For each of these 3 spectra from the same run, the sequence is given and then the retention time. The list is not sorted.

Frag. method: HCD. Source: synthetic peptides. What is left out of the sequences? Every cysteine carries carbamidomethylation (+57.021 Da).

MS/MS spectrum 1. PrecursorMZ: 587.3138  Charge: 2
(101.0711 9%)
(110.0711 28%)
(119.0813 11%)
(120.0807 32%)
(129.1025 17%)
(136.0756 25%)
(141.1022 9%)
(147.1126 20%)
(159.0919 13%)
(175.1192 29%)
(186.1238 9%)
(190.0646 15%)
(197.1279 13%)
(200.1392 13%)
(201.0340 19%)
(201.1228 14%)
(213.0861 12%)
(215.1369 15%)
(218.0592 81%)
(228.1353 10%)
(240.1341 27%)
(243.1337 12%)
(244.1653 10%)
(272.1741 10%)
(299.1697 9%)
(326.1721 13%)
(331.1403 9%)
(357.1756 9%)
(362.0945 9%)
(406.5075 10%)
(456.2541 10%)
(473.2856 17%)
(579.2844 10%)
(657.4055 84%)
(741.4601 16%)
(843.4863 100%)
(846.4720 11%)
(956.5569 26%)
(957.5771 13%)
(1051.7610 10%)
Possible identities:
  GCLWALNLAR: 99%
Fragment annotation:
y1+ +R	175.12
y4+ +NLA	473.29
y6+ +AL	657.41
y7+ +W	843.49
y8+ +L	956.56
b2+ +GC	218.06
b3+ +L	331.14
y4-NH3+	456.25
a2+	190.06
LN-CO internal	200.14
LN internal	228.14
ALN internal	299.17
imm(W)	159.09
Elution time: 46.5 minutes

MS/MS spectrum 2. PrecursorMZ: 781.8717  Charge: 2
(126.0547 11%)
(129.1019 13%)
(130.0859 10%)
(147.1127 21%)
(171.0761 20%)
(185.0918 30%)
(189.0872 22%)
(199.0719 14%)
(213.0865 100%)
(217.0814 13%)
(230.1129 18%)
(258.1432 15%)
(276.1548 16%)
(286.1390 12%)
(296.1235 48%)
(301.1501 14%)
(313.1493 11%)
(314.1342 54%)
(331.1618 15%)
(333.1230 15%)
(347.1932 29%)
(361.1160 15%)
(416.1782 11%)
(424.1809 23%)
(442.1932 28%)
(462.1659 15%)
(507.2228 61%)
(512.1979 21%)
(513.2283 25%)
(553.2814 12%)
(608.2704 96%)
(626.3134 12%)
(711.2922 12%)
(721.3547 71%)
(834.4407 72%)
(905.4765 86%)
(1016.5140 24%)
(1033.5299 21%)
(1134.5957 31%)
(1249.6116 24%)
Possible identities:
  ESPDTQALLTCAEK: 99%
Fragment annotation:
y1+ +K	147.11
y2+ +E	276.15
y3+ +A	347.19
y4+ +C	507.22
y5+ +T	608.27
y6+ +L	721.35
y7+ +L	834.44
y8+ +A	905.48
y9+ +Q	1033.53
y11+ +DT	1249.61
b2+ +ES	217.08
b3+ +P	314.13
y1-H2O+	129.10
y1-NH3+	130.09
y2-H2O+	258.14
y9-NH3+	1016.51
b2-H2O+	199.07
b3-H2O+	296.12
b5-H2O+	512.20
b7-H2O+	711.29
a2+	189.09
a3+	286.14
SP internal	185.09
PD internal	213.09
TQ internal	230.11
TQA internal	301.15
TCA internal	333.12
CAE internal	361.12
DTQA internal	416.18
PDTQ internal	442.19
TCAE internal	462.17
PDTQA internal	513.23
PDTQAL internal	626.31
Elution time: 32.7 minutes

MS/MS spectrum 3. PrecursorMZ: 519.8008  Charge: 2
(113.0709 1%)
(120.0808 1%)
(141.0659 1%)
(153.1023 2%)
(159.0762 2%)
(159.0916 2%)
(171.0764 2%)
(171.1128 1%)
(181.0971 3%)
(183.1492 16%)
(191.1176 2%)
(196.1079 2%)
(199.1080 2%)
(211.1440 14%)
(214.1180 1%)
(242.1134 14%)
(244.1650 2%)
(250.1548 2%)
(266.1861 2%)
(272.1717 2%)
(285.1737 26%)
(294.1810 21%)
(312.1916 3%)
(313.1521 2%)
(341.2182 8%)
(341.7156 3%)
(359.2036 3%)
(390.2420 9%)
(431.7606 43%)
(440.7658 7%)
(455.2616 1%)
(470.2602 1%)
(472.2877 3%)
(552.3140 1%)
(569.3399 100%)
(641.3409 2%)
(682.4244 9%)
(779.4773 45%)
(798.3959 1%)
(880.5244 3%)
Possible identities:
  ASTPLPLSPR: 99%
Fragment annotation:
y2+ +PR	272.17
y3+ +S	359.20
y4+ +L	472.29
y5+ +P	569.34
y5++	285.17
y6+ +L	682.42
y6++	341.72
y7+ +P	779.48
y7++	390.24
y8+ +T	880.52
y8++	440.77
b2+ +AS	159.08
b5+ +TPL	470.26
y4-NH3+	455.26
y5-NH3+	552.31
y8-H2O++	431.76
b2-H2O+	141.07
b3-H2O+	242.11
TP-CO internal	171.11
TP-H2O internal	181.10
PL-CO internal	183.15
TP internal	199.11
PL internal	211.14
TPL-H2O internal	294.18
TPL internal	312.19
Elution time: 32.6 minutes